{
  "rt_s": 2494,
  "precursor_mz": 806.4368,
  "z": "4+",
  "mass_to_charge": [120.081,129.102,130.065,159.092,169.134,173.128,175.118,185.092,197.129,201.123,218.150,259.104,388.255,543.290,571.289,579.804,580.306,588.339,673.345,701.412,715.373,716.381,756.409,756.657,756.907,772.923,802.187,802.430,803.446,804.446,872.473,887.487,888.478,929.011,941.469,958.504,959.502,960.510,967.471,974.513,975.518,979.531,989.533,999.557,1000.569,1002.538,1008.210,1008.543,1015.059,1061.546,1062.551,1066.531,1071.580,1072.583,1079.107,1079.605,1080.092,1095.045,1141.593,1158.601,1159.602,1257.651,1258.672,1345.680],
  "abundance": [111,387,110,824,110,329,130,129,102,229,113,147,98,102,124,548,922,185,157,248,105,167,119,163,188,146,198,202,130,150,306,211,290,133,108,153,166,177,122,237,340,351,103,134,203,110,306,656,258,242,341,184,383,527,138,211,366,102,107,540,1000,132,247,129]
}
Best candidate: SLGSSNHANVVKATLQALASLRTSDQVLADR
Chance of being right: 0.90
Elemental formula: C135H232N44O47
Theoretical neutral mass: 3221.7117 Da
Precursor mass error: +2.0 ppm
Share of listed intensity explained: 31%
Backbone bonds with an ion: 11 of 30
From protein: Small ribosomal subunit protein uS5 (rpsE, B2UQM7)
Location: 123-153
Taxon: Akkermansia muciniphila
Fragment assignments: a2+ (173.128) | y1+ (175.118) | b2+ (201.123) | y13++ (716.381) | y29++++ (756.409) | y29++++ isotope (756.657) | y29++++ 2nd isotope (756.907) | y14++ (772.923) | precursor-NH3++++ (802.187) | y16++ (872.473) | b18-H2O++ (887.487) | y17++ (929.011) | b10+ (967.471) | b20++ (975.518) | y18++ (979.531) | y29+++ (1008.210) | y29+++ isotope (1008.543) | y19++ (1015.059) | b11+ (1066.531) | y20++ (1079.107) | y20++ isotope (1079.605)
Probably mixed in: SGNPVFLKDIWPSSGEIAEAVAK, charge 3, m/z 805.76; its peaks: y2+ (218.150) | b3+ (259.104) | y4+ (388.255) | y6+ (588.339) | b7+ (715.373) | b9+ (958.504) | y10+ (974.513) | y11+ (1061.546) | b10+ (1071.580) | y12+ (1158.601)

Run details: Sampled organism(s): Akkermansia muciniphila ATCC BAA-835. Protease for the digest: trypsin. Fragmentation by HCD; spectra measured on Orbitrap Exploris 480.